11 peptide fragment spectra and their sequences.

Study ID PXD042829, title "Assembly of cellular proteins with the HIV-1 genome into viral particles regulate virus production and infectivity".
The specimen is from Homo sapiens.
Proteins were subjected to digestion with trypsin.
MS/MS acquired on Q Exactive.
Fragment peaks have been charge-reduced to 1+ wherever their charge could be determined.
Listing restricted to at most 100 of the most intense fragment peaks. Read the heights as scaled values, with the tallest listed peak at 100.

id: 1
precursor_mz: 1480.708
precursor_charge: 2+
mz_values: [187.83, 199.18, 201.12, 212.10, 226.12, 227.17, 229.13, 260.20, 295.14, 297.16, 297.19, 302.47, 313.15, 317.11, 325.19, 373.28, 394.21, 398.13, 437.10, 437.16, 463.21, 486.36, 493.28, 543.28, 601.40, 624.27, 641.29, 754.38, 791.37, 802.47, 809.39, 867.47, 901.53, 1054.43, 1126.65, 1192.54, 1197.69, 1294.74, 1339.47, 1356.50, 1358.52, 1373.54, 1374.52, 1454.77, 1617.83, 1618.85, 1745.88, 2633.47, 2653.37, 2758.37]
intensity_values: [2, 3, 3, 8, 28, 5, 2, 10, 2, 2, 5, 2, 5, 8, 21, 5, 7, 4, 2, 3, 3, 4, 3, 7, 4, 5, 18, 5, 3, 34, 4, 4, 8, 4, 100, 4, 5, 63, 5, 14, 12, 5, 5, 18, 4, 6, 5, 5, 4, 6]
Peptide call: LLEGDGGPNTGGM[+15.9949]GAYC[+57.0215]PAPQVSNDLLLK (prob. 0.90)
Chemical formula: C126H202N34O44S2
Taxon: Homo sapiens
Explained peaks: {"199.18": "a2", "212.10": "int. PN", "226.12": "int. PQ", "227.17": "b2", "260.20": "y2", "295.14": "int. PNT-H2O", "297.16": "int. APQ", "313.15": "int. PNT", "317.11": "int. SND", "325.19": "int. PQV", "373.28": "y3", "394.21": "int. PAPQ", "486.36": "y4", "601.40": "y5", "641.29": "int. PQVSND", "802.47": "y7", "901.53": "y8", "1126.65": "y10", "1197.69": "y11", "1294.74": "y12", "1454.77": "y13", "1617.83": "y14", "1745.88": "y16"}

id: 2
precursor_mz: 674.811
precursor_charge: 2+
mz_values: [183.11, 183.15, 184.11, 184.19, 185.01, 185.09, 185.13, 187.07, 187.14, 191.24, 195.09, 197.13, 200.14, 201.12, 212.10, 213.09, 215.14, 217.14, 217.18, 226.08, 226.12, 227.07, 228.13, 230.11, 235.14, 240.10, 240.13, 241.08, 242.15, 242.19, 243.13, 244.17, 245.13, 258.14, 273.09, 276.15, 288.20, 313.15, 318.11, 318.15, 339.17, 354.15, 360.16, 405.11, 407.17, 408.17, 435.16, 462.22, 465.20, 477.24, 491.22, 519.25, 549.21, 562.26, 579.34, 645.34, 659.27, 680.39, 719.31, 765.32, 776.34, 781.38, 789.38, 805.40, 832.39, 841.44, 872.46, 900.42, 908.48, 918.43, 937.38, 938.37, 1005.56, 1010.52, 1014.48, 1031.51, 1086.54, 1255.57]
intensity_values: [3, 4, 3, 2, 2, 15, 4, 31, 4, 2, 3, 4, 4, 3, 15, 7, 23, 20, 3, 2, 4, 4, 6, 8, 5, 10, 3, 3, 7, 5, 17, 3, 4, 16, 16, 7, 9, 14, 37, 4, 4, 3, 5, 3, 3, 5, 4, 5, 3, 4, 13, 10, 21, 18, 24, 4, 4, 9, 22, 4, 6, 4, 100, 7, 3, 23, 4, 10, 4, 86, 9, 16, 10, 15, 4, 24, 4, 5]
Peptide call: DAMLELNASNDR (prob. 0.99)
Chemical formula: C53H89N17O22S
Taxon: Homo sapiens
Explained peaks: {"187.07": "b2", "318.11": "b3", "491.22": "y4", "562.26": "y5", "659.27": "y6-NH3", "789.38": "y7", "900.42": "y8-H2O", "918.43": "y8", "1014.48": "y9-NH3", "1031.51": "y9"}

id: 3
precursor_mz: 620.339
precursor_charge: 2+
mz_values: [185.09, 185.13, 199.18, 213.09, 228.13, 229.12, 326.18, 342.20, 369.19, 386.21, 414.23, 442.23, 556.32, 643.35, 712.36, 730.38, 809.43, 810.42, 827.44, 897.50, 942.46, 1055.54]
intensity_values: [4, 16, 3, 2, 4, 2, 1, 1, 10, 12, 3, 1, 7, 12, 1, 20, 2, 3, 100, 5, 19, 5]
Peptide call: ALIDPSSGLPNR (prob. 0.99)
Chemical formula: C53H90N16O18
Taxon: Homo sapiens
Explained peaks: {"185.09": "int. PS", "185.13": "b2", "213.09": "int. DP", "229.12": "int. ID", "342.20": "int. LID", "369.19": "y3-NH3", "386.21": "y3", "442.23": "int. PSSGL", "556.32": "y5", "643.35": "y6", "730.38": "y7", "809.43": "y8-H2O", "810.42": "y8-NH3", "827.44": "y8", "942.46": "y9", "1055.54": "y10"}

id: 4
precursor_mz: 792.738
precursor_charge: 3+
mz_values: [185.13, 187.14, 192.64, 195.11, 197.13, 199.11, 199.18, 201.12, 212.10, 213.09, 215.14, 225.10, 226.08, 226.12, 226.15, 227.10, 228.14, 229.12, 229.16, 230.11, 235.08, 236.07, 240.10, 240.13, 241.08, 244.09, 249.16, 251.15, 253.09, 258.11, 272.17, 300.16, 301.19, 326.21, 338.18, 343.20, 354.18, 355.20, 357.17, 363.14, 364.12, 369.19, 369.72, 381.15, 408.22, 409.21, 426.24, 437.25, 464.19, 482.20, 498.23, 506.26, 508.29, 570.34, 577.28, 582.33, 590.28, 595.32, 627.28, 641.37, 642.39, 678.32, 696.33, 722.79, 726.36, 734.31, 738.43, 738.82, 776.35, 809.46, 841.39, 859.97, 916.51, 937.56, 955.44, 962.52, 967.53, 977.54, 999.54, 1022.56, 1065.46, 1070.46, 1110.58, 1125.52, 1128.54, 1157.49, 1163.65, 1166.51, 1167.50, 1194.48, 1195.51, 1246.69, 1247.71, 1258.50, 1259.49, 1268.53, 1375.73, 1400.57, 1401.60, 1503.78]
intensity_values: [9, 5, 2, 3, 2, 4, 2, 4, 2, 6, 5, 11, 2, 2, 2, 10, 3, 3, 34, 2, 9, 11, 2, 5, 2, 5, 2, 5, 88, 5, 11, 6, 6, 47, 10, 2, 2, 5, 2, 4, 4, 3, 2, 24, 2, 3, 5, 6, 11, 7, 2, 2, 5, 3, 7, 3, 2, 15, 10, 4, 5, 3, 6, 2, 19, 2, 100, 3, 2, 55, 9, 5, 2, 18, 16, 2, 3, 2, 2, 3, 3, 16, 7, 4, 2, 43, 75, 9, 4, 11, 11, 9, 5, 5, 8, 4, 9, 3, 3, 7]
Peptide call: DHQTITIQEM[+15.9949]PEKAPAGQLPR (prob. 0.99)
Chemical formula: C101H166N30O34S
Taxon: Homo sapiens
Explained peaks: {"187.14": "int. TI-CO", "197.13": "int. TI-H2O", "199.11": "int. PE-CO", "212.10": "int. QT-H2O", "215.14": "int. TI", "225.10": "a2", "226.12": "int. PAG", "227.10": "int. PE", "230.11": "int. QT", "235.08": "b2-H2O", "240.10": "int. QE-H2O", "240.13": "int. APA", "253.09": "b2", "258.11": "int. QE", "272.17": "y2", "343.20": "int. QTI", "355.20": "int. PEK", "363.14": "b3-H2O", "369.72": "y7 2+", "381.15": "b3", "426.24": "int. PEKA", "464.19": "b4-H2O", "482.20": "b4", "570.34": "y5", "577.28": "b5-H2O", "582.33": "y11 2+", "641.37": "y6", "678.32": "b6-H2O", "696.33": "b6", "738.43": "y7", "809.46": "y8", "937.56": "y9", "1163.65": "y11", "1246.69": "y12-CH4SO", "1375.73": "y13-CH4SO"}

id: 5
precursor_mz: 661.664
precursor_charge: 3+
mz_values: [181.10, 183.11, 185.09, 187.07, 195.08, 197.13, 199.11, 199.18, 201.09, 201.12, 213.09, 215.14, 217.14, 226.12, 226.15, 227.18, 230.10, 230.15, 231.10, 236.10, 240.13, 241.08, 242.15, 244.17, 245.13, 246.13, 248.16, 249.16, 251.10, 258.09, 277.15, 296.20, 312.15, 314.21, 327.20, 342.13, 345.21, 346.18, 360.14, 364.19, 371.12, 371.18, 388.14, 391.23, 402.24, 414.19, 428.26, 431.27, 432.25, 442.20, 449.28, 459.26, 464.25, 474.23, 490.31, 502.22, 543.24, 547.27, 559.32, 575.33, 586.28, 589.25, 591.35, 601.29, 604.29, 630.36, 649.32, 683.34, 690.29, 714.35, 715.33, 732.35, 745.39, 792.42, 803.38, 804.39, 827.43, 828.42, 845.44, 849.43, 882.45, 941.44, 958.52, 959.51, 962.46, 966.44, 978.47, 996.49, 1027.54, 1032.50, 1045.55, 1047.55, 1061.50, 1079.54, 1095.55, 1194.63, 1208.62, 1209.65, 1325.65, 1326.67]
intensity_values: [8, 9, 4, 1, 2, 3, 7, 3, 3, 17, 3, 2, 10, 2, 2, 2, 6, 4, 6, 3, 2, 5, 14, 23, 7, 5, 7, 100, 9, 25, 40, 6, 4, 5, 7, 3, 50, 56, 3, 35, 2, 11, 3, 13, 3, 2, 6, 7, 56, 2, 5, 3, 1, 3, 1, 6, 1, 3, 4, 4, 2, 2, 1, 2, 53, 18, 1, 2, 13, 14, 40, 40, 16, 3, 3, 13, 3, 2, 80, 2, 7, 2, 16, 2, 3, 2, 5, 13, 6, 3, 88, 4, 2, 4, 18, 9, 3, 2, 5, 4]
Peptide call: LSSPC[+57.0215]IMVVNHDASSIPR (prob. 0.90)
Chemical formula: C83H139N25O27S2
Taxon: Homo sapiens
Explained peaks: {"183.11": "b2-H2O", "201.12": "b2", "364.19": "y7-H2O 2+", "559.32": "y5", "630.36": "y6", "745.39": "y7", "882.45": "y8", "978.47": "y9-H2O", "996.49": "y9", "1095.55": "y10", "1194.63": "y11", "1325.65": "y12"}

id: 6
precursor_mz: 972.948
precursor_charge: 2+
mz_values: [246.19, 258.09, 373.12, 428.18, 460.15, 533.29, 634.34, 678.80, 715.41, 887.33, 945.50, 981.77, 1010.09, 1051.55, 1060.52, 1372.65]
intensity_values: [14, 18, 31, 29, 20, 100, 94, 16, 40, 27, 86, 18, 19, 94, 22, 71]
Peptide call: IPC[+57.0215]DSPQSDPVDTPTSTK (prob. 0.90)
Chemical formula: C80H129N21O33S
Taxon: Homo sapiens
Explained peaks: {"258.09": "int. PC[+57.0215]", "373.12": "int. PC[+57.0215]D", "428.18": "int. DSPQ", "460.15": "int. PC[+57.0215]DS", "533.29": "y5", "634.34": "y6", "1060.52": "y10", "1372.65": "y13"}

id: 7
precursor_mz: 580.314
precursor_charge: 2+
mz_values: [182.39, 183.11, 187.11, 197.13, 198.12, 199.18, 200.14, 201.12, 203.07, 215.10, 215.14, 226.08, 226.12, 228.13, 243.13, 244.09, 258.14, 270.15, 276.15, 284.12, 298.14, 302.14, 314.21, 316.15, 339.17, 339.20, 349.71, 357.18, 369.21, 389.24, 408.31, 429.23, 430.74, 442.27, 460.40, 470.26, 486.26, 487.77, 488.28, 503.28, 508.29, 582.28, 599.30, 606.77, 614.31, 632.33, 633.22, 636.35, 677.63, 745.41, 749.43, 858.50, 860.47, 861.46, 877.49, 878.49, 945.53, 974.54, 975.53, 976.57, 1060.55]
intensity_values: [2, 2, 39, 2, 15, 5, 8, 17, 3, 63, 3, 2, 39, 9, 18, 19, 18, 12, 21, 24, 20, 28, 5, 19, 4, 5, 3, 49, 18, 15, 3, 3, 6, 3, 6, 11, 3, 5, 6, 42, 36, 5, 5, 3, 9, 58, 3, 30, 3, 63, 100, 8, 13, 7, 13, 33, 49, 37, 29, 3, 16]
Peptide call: VDSLLENLEK (prob. 0.99)
Chemical formula: C50H86N12O19
Explained peaks: {"183.11": "int. SL-H2O", "187.11": "a2", "200.14": "int. NL-CO", "201.12": "int. SL", "203.07": "int. DS", "215.10": "b2", "215.14": "int. LE-CO", "226.08": "int. EN-H2O", "228.13": "int. NL", "243.13": "int. LE", "244.09": "int. EN", "258.14": "y2-H2O", "276.15": "y2", "284.12": "b3-H2O", "298.14": "int. DSL-H2O", "302.14": "b3", "314.21": "int. SLL", "316.15": "int. DSL", "339.17": "int. LEN-H2O", "357.18": "int. LEN", "389.24": "y3", "429.23": "int. DSLL", "470.26": "int. LLEN", "486.26": "y4-NH3", "503.28": "y4", "614.31": "y5-H2O", "632.33": "y5", "745.41": "y6", "858.50": "y7", "945.53": "y8", "1060.55": "y9"}

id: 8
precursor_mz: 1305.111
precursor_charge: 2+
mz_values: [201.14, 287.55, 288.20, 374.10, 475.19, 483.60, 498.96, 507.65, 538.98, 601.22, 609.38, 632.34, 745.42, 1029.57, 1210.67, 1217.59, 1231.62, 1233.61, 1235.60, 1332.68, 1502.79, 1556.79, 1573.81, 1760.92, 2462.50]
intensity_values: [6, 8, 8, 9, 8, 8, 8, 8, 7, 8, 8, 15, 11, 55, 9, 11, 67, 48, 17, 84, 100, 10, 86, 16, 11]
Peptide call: LNEDM[+15.9949]AC[+57.0215]SVAGITSDANVLTNELR (prob. 0.90)
Chemical formula: C105H177N31O42S2
Taxon: Homo sapiens
Explained peaks: {"288.20": "y2", "601.22": "b5-H2O", "632.34": "y5", "745.42": "y6", "1029.57": "y9", "1231.62": "y11", "1332.68": "y12", "1502.79": "y14", "1556.79": "y15-NH3", "1573.81": "y15"}

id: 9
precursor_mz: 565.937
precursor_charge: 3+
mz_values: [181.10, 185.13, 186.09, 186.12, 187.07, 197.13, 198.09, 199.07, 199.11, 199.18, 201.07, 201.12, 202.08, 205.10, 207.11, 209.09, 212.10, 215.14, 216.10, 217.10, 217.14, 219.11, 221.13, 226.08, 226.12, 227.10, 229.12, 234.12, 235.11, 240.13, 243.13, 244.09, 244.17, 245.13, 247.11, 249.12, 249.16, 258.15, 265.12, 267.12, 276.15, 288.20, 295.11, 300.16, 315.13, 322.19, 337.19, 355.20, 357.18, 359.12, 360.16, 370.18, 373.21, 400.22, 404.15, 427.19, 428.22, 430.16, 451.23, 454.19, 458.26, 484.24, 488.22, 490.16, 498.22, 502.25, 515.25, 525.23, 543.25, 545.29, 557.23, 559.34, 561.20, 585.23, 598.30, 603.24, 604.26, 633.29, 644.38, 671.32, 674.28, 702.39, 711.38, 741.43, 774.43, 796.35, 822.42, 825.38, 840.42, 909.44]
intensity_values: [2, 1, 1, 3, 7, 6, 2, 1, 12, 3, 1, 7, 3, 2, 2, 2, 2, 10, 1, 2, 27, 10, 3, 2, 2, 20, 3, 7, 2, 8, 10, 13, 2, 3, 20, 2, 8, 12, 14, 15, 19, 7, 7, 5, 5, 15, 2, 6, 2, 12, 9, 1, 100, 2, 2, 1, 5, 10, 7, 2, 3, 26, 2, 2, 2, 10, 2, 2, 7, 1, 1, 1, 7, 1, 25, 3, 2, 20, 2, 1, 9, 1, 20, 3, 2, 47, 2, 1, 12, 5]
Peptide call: MIDAGDALIYMEPEK (prob. 0.99)
Chemical formula: C74H118N16O25S2
Taxon: Homo sapiens
Explained peaks: {"185.13": "int. AL", "187.07": "int. DA", "199.11": "int. EP-CO", "201.12": "int. ID-CO", "209.09": "int. EP-H2O", "217.14": "a2", "227.10": "int. EP", "229.12": "int. ID", "244.09": "int. DAG", "245.13": "b2", "258.15": "y2-H2O", "267.12": "int. YM-CO", "276.15": "y2", "295.11": "int. YM", "300.16": "int. IDA", "315.13": "int. AGDA", "355.20": "y3-H2O", "357.18": "int. IDAG", "359.12": "int. DAGD", "360.16": "b3", "373.21": "y3", "484.24": "y4-H2O", "488.22": "b5", "502.25": "y4", "585.23": "b6-H2O", "603.24": "b6", "633.29": "y5", "674.28": "b7", "796.35": "y6", "909.44": "y7"}

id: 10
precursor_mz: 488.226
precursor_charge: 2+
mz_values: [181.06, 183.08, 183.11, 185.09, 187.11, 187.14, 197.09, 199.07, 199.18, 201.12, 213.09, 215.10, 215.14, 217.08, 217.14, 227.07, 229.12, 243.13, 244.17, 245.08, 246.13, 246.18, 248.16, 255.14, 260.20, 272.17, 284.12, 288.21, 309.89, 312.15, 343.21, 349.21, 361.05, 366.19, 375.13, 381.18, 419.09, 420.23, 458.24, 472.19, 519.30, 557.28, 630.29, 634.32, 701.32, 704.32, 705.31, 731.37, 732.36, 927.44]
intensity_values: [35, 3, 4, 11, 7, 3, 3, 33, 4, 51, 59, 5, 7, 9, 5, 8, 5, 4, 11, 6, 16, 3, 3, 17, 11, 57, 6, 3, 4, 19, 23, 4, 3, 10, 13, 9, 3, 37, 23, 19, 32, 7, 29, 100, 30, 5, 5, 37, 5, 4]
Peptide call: EDPDVC[+57.0215]LK (prob. 0.98)
Chemical formula: C40H66N10O16S
Taxon: Homo sapiens
Explained peaks: {"217.08": "a2", "227.07": "b2-H2O", "245.08": "b2", "260.20": "y2", "312.15": "int. PDV", "366.19": "y6 2+", "375.13": "int. DVC[+57.0215]", "420.23": "y3", "472.19": "int. PDVC[+57.0215]", "519.30": "y4", "634.32": "y5", "731.37": "y6"}

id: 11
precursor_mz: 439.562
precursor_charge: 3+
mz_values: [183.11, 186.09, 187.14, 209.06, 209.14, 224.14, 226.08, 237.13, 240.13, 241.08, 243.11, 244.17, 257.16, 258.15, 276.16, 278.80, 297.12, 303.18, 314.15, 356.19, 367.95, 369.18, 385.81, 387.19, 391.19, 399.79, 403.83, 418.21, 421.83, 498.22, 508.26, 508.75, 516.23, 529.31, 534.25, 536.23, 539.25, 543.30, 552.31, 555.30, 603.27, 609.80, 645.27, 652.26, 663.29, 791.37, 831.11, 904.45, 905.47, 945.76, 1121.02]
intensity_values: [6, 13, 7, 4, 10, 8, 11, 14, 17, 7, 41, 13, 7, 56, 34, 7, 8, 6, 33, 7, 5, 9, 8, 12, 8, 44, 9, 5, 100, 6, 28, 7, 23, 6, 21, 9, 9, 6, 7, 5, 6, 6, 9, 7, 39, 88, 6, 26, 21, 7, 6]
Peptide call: VANQIKEEEEK (prob. 0.95)
Chemical formula: C55H93N15O22
Taxon: Homo sapiens
Explained peaks: {"186.09": "int. AN", "243.11": "int. NQ", "257.16": "a3", "258.15": "y2-H2O", "276.16": "y2", "314.15": "int. ANQ", "356.19": "int. NQI", "387.19": "y3-H2O", "508.26": "y8-NH3 2+", "516.23": "y4-H2O", "534.25": "y4", "645.27": "y5-H2O", "663.29": "y5", "791.37": "y6", "904.45": "y7"}